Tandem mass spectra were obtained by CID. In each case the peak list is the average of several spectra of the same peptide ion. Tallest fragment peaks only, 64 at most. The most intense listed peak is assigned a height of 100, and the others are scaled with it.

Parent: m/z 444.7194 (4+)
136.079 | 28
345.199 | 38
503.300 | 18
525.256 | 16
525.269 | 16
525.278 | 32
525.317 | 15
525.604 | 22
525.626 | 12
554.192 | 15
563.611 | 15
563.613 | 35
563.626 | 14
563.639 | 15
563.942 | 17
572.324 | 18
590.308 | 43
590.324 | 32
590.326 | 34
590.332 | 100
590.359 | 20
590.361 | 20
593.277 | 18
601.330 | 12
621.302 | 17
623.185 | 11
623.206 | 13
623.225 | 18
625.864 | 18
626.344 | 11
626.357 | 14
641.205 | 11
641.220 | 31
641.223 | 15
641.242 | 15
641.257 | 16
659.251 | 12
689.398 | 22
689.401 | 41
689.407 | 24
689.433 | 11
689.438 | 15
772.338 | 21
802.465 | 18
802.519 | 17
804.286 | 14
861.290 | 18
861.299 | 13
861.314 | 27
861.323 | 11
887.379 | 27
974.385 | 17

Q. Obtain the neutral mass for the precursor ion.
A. Computed: 1774.848 Da. Method: (m/z − 1.00728) × 4.

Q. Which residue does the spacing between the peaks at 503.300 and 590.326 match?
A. Between the peaks lies a gap of 87.026, matching serine (S), for which the residue mass is 87.032.

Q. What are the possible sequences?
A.
- SDGHEDYGLLVSEKAR	0.99

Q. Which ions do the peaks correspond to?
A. y4 (503.30) | y5 (590.33) | y6 (689.40) | y6++ (345.20) | y7 (802.47) | y14+++ (525.27) | y15+++ (563.61) | b6 (641.22) | b7 (804.29) | b8 (861.30) | b9 (974.39) | y5-H2O (572.32) | b6-H2O (623.21) | imm Y (136.08) | y14+++ M+1 (525.60) | y15+++ M+1 (563.94)

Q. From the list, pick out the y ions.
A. y4, y5, y6, y7, y14 and y15.